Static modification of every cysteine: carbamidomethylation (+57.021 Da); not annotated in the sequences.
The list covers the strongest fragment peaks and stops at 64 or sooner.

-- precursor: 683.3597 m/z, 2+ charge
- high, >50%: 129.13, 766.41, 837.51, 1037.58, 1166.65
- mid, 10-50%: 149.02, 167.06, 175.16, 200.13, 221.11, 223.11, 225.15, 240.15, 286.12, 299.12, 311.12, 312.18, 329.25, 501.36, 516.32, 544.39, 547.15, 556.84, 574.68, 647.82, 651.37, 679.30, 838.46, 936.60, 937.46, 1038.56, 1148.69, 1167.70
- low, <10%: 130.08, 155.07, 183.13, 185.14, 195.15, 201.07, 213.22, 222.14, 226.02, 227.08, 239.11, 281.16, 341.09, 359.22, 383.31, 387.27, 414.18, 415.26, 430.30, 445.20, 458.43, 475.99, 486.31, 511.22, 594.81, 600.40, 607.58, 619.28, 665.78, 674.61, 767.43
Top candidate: AKETVASYAAQAR (99%)
Calculated monoisotopic mass: 1364.7048 Da
Matched intensity: 55%
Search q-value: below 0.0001
Order not fixed by the main ion series: A10-A12
Fragment ions: 175.16 = y1, 183.13 = b2-NH3, 200.13 = b2, 311.12 = b3-H2O, 329.25 = b3, 430.30 = b4, 445.20 = y4, 501.36 = a5, 516.32 = y5, 600.40 = b6, 647.82 = y12²⁺, 674.61 = prec-H2O²⁺, 679.30 = y6, 766.41 = y7, 767.43 = y7+i, 837.51 = y8, 838.46 = y8+i, 936.60 = y9, 937.46 = y9+i, 1037.58 = y10, 1038.56 = y10+i, 1148.69 = y11-H2O, 1166.65 = y11, 1167.70 = y11+i

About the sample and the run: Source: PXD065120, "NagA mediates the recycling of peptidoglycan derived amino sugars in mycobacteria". Organism: Mycolicibacterium smegmatis. The sample: material: whole cells; medium: Middlebrook 7H9; time: mid-exponential phase (OD600 0.8); genotype: wild type. The sample was digested using trypsin. Recorded on Orbitrap Fusion. Expect fragment mass errors of up to 0.5 m/z.